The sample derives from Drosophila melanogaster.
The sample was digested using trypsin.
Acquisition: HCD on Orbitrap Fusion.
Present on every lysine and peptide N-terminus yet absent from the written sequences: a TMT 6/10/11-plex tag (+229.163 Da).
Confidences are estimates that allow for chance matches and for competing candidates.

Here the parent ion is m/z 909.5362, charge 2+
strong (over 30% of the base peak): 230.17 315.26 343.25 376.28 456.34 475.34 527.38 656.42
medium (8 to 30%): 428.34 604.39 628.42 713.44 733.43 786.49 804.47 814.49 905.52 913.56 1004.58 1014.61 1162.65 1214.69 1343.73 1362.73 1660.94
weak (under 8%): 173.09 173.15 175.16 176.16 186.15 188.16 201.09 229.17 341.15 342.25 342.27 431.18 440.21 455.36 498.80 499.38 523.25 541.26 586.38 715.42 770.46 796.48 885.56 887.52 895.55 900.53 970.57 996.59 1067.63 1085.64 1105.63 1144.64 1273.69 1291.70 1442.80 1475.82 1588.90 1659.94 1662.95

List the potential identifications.
LIAEGTVTAEEVK
Estimated confidence: almost certain, 99%

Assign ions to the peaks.
230.17 → tag ion
343.25 → b1
456.34 → b2
376.28 → y1
315.26 → a1
527.38 → b3
656.42 → b4
475.34 → y2
814.49 → b6
905.52 → y6
604.39 → y3
804.47 → y5
1162.65 → y9
733.43 → y4
713.44 → b5
913.56 → b7
1362.73 → y11
428.34 → a2
1014.61 → b8
1004.58 → y7
628.42 → a4
786.49 → a6
1343.73 → b11
1214.69 → b10
1291.70 → y10
1475.82 → y12
895.55 → b7-18
796.48 → b6-18
900.53 → p-18^2
1085.64 → b9
1105.63 → y8
996.59 → b8-18
1067.63 → b9-18
499.38 → a3
885.56 → a7
586.38 → y3-18
1442.80 → b12
715.42 → y4-18
431.18 → int TAEE
1273.69 → y10-18
201.09 → int AE
1144.64 → y9-18
173.09 → int TA

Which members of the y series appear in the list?
y1, y2, y3, y4, y5, y6, y7, y8, y9, y10, y11 and y12.

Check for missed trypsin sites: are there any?
None were missed.

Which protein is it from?
2-oxoglutarate dehydrogenase, mitochondrial (Ogdh1, A8JNU6), residues 538 to 550.